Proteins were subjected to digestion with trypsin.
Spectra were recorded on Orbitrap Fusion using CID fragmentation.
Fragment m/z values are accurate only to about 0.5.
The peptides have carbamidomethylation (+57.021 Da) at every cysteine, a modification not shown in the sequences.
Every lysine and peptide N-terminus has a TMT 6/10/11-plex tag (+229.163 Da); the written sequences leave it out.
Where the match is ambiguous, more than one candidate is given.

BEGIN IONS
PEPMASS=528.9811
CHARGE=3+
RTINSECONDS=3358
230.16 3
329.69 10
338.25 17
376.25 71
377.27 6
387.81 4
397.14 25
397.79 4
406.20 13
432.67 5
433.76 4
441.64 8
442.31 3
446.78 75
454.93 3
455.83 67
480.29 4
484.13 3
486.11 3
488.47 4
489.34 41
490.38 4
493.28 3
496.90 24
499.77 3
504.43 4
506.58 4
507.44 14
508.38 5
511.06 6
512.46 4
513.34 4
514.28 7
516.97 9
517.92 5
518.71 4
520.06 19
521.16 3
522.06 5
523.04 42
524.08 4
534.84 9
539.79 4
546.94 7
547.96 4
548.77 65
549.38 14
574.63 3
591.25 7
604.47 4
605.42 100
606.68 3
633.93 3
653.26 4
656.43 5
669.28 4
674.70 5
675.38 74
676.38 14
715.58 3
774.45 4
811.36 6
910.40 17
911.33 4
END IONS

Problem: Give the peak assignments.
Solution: 376.25 (y1), 489.34 (y2), 675.38 (y3), 338.25 (y3++), 774.45 (y4), 653.26 (b4), 811.36 (b6), 406.20 (b6++), 910.40 (b7), 455.83 (b7++), 548.77 (b8++), 605.42 (b9++), 397.14 (b6-H2O++), 446.78 (b7-H2O++), 523.04 (precursor-H2O+++), 377.27 (y1 iso1), 490.38 (y2 iso1), 676.38 (y3 iso1), 911.33 (b7 iso1)

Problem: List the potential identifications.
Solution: HQASGTVWLK
Est. probability: 0.99

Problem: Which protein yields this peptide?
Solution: Integrin alpha-7 (ITGA7, Q13683), residues 599 to 608.